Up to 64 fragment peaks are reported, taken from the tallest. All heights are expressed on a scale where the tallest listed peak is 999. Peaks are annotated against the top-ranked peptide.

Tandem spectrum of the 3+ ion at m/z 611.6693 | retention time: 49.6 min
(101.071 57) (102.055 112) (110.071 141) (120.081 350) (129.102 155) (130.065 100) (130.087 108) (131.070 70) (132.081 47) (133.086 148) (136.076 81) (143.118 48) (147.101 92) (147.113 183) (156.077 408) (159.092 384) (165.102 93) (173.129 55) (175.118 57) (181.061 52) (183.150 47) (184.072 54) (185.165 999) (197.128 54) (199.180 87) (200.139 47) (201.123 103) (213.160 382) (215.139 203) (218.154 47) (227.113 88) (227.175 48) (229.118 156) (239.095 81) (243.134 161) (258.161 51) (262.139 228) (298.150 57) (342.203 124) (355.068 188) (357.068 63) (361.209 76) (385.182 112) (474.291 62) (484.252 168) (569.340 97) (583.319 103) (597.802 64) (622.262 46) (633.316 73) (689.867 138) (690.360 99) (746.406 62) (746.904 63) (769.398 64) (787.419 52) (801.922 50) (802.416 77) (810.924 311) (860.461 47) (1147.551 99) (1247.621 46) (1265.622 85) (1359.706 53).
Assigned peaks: no assignments
Candidate: unknown

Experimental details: Proteolytic enzyme: trypsin. MS instrument: Q Exactive HF | fragmentation: HCD.